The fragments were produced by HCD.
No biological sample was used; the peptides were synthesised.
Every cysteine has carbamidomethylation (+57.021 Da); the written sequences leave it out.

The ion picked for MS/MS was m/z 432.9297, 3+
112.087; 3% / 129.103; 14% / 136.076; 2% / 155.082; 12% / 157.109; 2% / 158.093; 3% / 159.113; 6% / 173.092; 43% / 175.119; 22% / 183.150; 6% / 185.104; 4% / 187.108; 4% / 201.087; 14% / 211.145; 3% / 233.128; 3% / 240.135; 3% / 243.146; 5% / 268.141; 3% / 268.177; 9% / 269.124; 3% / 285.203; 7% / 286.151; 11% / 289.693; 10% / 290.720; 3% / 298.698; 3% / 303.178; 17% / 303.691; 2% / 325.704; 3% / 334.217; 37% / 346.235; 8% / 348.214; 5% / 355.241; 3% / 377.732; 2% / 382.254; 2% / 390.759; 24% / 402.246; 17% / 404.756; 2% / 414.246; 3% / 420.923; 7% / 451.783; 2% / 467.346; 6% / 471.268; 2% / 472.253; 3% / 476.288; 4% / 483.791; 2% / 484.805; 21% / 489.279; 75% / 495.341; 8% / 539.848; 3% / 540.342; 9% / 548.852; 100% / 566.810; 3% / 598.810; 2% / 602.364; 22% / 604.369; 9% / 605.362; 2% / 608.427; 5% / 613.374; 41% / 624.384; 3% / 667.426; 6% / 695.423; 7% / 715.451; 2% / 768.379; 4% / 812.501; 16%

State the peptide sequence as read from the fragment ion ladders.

The precursor ion at m/z 432.9297 carries charge 3+, so its neutral mass is 1295.767 Da.

The y ladder begins at 19.018 (water plus a proton) and is read from the C-terminus:
y1 175.119: +156.101 = R
y2 303.178: +128.059 = Q
y3 402.246: +99.068 = V
y4 489.279: +87.033 = S
y5 602.364: +113.085 = L/I
y6 715.451: +113.087 = L/I
y7 812.501: +97.050 = P
Taking the last y ion from MH+ leaves 484.27 = a gap, left open

Reading from the N-terminal end, the b series starts at a proton (1.007):
b2 201.087: +200.080 = maybe A + E; order not shown
b ion 695.423: +494.336 = a gap, left open

Between the cleavages of b 201.087 and y 812.501, by the precursor mass: 284.19 = maybe K + R; order not shown

Partial sequence: [200.080 Da][284.19 Da]PLLSVQR. L = Leu or Ile.

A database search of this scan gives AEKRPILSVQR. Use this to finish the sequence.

- AE: calculated 200.080, observed 200.080
- KR: calculated 284.196, observed 284.19
Total: 1295.767 Da calculated, 1295.767 Da from the precursor.

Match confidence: 99%
Explained peaks: {"175.119": "y1", "303.178": "y2", "402.246": "y3", "489.279": "y4", "602.364": "y5", "715.451": "y6", "812.501": "y7", "484.805": "y8^2", "548.852": "y9^2", "613.374": "y10^2", "201.087": "b2", "243.146": "b4^2", "695.423": "b6", "348.214": "b6^2", "404.756": "b7^2", "157.109": "y1-18", "158.093": "y1-17", "286.151": "y2-17", "471.268": "y4-18", "472.253": "y4-17", "476.288": "y8-17^2", "539.848": "y9-18^2", "540.342": "y9-17^2", "604.369": "y10-18^2", "173.092": "a2", "667.426": "a6", "159.113": "SV-28 internal", "183.150": "PI-28 internal", "187.108": "SV internal", "211.145": "PI internal", "285.203": "KR internal", "382.254": "KRP internal", "414.246": "EKR internal", "495.341": "KRPI internal", "112.087": "imm(R-17)"}